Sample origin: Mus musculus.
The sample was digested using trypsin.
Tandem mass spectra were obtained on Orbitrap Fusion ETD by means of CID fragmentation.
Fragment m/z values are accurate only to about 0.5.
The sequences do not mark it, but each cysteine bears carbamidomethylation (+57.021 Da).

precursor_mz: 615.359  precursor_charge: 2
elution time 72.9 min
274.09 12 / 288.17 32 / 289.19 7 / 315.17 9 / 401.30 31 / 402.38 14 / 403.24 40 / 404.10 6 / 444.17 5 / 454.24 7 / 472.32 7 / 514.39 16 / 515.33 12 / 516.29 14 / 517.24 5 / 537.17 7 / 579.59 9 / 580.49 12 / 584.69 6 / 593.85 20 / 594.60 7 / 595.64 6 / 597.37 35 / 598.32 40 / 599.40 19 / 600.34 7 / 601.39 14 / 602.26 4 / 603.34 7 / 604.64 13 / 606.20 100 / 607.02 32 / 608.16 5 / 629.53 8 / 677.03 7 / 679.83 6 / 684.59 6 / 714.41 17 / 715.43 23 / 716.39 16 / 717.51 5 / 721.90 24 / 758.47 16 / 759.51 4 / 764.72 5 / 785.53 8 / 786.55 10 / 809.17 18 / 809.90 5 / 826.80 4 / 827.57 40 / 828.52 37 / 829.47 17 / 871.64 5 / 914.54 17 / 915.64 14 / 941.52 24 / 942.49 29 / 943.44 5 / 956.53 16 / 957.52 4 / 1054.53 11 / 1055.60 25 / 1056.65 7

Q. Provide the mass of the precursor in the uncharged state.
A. Neutral mass: 1228.703 Da; formula: (m/z − 1.00728) × 2.

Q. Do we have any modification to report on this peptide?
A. Yes, namely carbamylation on the N-terminus.

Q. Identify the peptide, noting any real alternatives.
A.
* [+43.0058]-LTTLELLEVR | 0.85

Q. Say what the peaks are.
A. 274.09 is y2 | 403.24 is y3 | 516.29 is y4 | 629.53 is y5 | 315.17 is y5^2 | 758.47 is y6 | 871.64 is y7 | 472.32 is b4 | 601.39 is b5 | 714.41 is b6 | 827.57 is b7 | 956.53 is b8 | 1055.60 is b9 | 454.24 is b4-H2O | 606.20 is precursor-H2O^2 | 404.10 is y3 iso1 | 517.24 is y4 iso1 | 602.26 is b5 iso1 | 759.51 is y6 iso1 | 957.52 is b8 iso1

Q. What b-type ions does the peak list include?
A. b4, b5, b6, b7, b8 and b9.